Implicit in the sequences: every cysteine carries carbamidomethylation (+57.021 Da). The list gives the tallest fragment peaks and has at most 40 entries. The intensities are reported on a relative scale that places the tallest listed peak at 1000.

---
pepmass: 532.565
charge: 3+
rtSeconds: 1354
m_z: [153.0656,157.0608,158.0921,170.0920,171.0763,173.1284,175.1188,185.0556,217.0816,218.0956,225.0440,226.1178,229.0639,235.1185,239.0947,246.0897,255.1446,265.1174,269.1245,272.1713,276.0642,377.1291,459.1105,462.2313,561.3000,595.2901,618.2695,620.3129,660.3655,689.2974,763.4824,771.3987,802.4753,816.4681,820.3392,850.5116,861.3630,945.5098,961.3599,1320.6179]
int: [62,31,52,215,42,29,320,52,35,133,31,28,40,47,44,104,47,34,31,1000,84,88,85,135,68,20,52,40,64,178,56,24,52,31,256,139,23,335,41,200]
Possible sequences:
1. CDMEDERVVSAER (prob. 55%)
2. CDMEDERVVASER (prob. 35%)
The evidence is split between these peptides.
Matched peaks (first sequence): 175.1188: y1+, 462.2313: y4+, 561.3000: y5+, 660.3655: y6+, 816.4681: y7+, 945.5098: y8+, 595.2901: y10++, 1320.6179: y11+, 276.0642: b2+, 158.0921: y1-NH3+
Probable second peptide in the scan: NMMAACDPR (2+), giving 246.0897: b2+, 272.1713: y2+, 377.1291: b3+, 618.2695: y5+, 689.2974: y6+, 820.3392: y7+

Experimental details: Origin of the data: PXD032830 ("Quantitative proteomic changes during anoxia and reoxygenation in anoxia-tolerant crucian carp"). Conditions of this sample: organism: Carassius carassius. Protein digestion was performed with trypsin. Acquisition was done on Q Exactive.